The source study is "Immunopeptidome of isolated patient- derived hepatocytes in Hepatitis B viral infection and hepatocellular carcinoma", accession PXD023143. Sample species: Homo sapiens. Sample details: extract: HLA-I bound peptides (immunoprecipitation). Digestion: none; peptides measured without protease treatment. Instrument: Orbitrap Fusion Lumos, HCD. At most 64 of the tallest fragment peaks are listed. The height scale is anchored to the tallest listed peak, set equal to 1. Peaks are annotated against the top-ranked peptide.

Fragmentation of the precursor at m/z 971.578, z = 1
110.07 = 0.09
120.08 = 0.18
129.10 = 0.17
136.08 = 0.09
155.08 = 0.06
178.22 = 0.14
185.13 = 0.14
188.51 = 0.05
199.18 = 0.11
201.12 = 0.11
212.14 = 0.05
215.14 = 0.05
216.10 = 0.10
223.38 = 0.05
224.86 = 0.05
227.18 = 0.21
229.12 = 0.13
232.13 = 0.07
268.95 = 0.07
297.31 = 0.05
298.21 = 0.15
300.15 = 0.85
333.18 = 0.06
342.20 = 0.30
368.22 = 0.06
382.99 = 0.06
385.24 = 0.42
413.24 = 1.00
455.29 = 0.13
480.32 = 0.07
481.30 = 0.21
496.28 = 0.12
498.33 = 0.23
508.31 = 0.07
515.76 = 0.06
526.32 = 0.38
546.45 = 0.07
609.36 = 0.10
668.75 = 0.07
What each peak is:
232.13 y(2) +NV
333.18 y(3) +T
185.13 b(2) +AL
300.15 b(3) +D
413.24 b(4) +I
526.32 b(5) +L
508.31 b(5)-H2O
385.24 a(4)
498.33 a(5)
199.18 IL-CO internal
201.12 LD-CO internal
215.14 IT internal
216.10 TN internal
227.18 IL internal
229.12 LD internal
342.20 LDI internal
455.29 LDIL internal
Hits:
  ALDILITNV	moderate, 65%
  AEVLILNSI	very low, 30%